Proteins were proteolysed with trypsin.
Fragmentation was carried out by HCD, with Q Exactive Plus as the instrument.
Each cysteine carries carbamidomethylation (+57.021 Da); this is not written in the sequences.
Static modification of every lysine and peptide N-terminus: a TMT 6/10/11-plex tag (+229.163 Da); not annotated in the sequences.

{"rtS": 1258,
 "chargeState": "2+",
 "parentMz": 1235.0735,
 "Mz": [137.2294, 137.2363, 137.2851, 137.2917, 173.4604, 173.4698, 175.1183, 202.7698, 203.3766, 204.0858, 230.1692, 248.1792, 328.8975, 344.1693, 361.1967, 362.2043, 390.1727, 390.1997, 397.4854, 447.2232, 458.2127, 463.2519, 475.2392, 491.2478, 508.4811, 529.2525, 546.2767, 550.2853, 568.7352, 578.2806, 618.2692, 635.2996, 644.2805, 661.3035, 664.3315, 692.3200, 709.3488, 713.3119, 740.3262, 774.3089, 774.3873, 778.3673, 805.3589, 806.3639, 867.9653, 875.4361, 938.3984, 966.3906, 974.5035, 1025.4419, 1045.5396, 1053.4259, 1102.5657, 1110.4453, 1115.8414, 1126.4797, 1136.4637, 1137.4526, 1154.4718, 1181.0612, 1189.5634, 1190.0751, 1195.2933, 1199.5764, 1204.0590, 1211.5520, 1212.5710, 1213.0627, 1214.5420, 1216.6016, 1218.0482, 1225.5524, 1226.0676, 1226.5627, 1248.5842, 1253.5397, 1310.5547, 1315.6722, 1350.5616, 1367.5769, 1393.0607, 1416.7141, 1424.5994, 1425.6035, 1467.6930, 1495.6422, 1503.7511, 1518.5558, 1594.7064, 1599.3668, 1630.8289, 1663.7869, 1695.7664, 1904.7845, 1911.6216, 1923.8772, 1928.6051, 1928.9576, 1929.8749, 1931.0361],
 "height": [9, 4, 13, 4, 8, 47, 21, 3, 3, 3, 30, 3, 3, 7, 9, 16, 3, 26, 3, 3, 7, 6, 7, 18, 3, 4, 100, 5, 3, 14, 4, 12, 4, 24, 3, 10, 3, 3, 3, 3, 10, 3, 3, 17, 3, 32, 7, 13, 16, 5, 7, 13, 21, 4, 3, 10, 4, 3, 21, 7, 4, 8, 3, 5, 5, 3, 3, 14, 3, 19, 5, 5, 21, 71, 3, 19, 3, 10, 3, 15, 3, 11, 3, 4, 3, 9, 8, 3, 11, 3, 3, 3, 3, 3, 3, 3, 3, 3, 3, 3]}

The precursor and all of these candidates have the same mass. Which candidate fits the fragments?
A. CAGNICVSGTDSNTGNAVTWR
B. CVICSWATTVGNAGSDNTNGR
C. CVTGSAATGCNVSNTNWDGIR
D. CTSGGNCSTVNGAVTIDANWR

Choice D, CTSGGNCSTVNGAVTIDANWR. Matched b and y ions stand at 4 for A, 3 for B, 2 for C and 31 for D.

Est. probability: 99%
Peak annotations:
175.1183: y1
230.1692: cleaved tag
344.1693: y2-NH3
361.1967: y2
362.2043: a1
390.1997: b1
458.2127: y3-NH3
463.2519: a2
475.2392: y3
491.2478: b2
529.2525: y4-NH3
546.2767: y4
550.2853: a3
578.2806: b3
635.2996: b4
644.2805: y5-NH3
661.3035: y5
664.3315: a5
692.3200: b5
774.3873: y6
778.3673: a6
806.3639: b6
875.4361: y7
938.3984: a7
966.3906: b7
974.5035: y8
1045.5396: y9
1053.4259: b8
1102.5657: y10
1126.4797: a9
1136.4637: b9-H2O
1137.4526: b9-NH3
1154.4718: b9
1199.5764: y11-NH3
1216.6016: y11
1225.5524: a10
1226.0676: precursor-H2O²⁺
1226.5627: precursor-NH3²⁺
1253.5397: b10
1315.6722: y12
1350.5616: b11-NH3
1367.5769: b11
1416.7141: y13
1424.5994: b12
1425.6035: b12 iso1
1495.6422: b13
1503.7511: y14
1594.7064: b14
1663.7869: y15
1695.7664: b15
1923.8772: b17